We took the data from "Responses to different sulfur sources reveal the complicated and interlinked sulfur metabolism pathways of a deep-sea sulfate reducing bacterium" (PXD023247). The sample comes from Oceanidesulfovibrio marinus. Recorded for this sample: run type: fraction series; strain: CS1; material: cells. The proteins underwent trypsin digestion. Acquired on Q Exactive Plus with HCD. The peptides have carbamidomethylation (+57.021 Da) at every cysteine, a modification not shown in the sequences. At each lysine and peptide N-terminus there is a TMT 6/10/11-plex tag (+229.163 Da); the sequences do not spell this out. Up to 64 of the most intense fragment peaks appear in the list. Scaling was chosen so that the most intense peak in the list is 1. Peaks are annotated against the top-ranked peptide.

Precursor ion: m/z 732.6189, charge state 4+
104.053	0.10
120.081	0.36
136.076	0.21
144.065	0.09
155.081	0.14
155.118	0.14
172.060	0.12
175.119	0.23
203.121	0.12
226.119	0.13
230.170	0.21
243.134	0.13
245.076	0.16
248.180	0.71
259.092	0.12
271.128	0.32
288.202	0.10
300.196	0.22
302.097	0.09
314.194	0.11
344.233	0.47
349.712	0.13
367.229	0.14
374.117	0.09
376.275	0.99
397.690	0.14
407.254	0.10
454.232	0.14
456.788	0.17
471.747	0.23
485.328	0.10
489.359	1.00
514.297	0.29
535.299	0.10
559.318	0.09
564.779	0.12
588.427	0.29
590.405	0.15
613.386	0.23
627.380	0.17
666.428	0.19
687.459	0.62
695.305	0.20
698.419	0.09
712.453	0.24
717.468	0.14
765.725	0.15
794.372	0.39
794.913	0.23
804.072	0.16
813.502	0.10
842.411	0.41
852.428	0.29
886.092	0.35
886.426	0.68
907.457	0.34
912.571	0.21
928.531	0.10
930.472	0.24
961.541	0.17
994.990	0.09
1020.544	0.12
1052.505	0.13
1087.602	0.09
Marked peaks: imm. M at 104.05 | imm. Y at 136.08 | int(PGA) at 226.12 | whole tag at 230.17 | int(EGD) at 302.10 | y4(2+) at 344.23 | y1 at 376.28 | y7(2+) at 456.79 | y2 at 489.36 | y8(2+) at 514.30 | y3 at 590.41 | y4 at 687.46 | b4 at 695.31 | b5 at 794.37 | b6 at 907.46 | y7 at 912.57 | b7 at 1020.54
Likeliest peptide: SSCMVILEEGDEGTYDPGAPTLK (good)
PTMs: only the fixed ones; Elemental formula: C120[13C]8H205N27[15N]2O44S2; Mass error: +4.1 ppm; Observed mass: 2926.446 Da